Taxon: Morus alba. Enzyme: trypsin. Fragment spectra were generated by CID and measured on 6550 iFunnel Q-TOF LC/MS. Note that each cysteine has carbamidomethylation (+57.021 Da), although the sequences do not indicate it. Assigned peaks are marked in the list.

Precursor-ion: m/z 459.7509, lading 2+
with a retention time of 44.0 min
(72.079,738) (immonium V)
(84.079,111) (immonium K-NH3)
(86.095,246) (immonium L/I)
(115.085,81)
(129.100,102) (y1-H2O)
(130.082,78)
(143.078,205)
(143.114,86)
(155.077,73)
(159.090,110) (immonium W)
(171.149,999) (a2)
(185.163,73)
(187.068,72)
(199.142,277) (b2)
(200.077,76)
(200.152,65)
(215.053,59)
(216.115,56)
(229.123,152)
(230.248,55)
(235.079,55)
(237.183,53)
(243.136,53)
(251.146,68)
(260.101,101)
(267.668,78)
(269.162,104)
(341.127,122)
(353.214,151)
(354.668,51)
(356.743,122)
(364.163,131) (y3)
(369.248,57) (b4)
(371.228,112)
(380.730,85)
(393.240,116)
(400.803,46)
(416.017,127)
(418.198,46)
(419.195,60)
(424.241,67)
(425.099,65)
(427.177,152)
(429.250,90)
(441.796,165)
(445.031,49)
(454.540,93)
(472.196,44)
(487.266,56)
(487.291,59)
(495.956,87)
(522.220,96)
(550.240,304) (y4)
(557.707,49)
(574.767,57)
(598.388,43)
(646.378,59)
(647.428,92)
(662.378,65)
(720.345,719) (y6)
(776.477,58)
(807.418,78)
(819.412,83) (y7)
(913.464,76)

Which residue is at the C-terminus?
That is lysine (K).

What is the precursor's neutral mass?
917.487 Da, where the mass equals 2 times (m/z − 1.00728).

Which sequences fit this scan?
VVGIWGCK, probability 95%

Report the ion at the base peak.
Peak m/z 171.149 -> a2: the first 2 residues (VV), charge 1+, minus CO.

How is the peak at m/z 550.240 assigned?
The ion at m/z 550.240 is y4, corresponding to the last 4 residues (WGCK), charge 1+.